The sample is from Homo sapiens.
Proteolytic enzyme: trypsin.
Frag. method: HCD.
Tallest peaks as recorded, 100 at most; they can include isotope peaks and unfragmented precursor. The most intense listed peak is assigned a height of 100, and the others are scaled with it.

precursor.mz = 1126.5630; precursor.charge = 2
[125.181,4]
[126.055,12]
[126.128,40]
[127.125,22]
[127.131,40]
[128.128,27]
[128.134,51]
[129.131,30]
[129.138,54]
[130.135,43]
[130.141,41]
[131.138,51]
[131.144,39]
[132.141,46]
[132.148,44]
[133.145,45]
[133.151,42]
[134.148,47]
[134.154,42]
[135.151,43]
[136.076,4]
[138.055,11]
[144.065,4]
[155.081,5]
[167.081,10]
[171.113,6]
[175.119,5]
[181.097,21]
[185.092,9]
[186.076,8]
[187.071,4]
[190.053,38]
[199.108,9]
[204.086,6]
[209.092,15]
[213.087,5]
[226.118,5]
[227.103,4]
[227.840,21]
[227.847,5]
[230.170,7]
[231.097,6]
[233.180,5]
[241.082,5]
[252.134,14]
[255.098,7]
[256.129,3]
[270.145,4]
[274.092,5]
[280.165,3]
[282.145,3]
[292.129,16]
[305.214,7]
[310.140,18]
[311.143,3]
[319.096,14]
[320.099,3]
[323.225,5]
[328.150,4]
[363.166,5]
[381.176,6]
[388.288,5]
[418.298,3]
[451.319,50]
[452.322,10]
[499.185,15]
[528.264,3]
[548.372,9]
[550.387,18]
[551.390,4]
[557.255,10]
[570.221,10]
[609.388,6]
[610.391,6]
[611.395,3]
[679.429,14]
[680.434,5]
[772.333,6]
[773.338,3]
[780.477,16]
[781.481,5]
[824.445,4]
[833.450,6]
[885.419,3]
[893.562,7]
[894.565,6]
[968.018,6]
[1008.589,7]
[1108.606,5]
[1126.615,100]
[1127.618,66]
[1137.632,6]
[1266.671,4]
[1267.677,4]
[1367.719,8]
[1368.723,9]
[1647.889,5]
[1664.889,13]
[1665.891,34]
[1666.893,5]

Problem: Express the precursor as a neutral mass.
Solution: M = (m/z − 1.00728) × 2 = 2251.111 Da.

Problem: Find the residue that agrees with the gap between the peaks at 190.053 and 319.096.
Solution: The match is glutamate (E): gap 129.043, residue mass 129.043.

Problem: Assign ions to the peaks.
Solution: 451.319 is y1+ | 550.387 is y2+ | 679.429 is y3+ | 780.477 is y4+ | 893.562 is y5+ | 1008.589 is y6+ | 1137.632 is y7+ | 1266.671 is y8+ | 1367.719 is y9+ | 1664.889 is y12+ | 190.053 is b1+ | 319.096 is b2+ | 255.098 is b2-CH4SO+ | 499.185 is b4-H2O+ | 570.221 is b5-H2O+ | 252.134 is int. PTA-H2O | 256.129 is int. APS | 270.145 is int. PTA | 310.140 is int. EPT-H2O | 328.150 is int. EPT | 528.264 is int. PSLTE | 305.214 is intact tag | 126.128 is reporter ion | 127.125 is reporter ion | 127.131 is reporter ion | 128.128 is reporter ion | 128.134 is reporter ion | 129.131 is reporter ion | 129.138 is reporter ion | 130.135 is reporter ion | 130.141 is reporter ion | 131.138 is reporter ion | 131.144 is reporter ion | 132.141 is reporter ion | 132.148 is reporter ion | 133.145 is reporter ion | 133.151 is reporter ion | 134.148 is reporter ion | 134.154 is reporter ion | 135.151 is reporter ion | 311.143 is int. EPT-H2O isotope | 320.099 is b2+ isotope | 452.322 is y1+ isotope | 551.390 is y2+ isotope | 680.434 is y3+ isotope | 781.481 is y4+ isotope | 894.565 is y5+ isotope | 1267.677 is y8+ isotope | 1368.723 is y9+ isotope

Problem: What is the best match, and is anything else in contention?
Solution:
- [Acetyl]-M[Oxidation]EPTAPSLTEEDLTEVK[TMTpro] | secure, 99%

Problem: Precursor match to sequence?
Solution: Error +0.6 ppm vs. calculated m/z 1126.5624.

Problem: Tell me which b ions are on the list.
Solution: b1 and b2.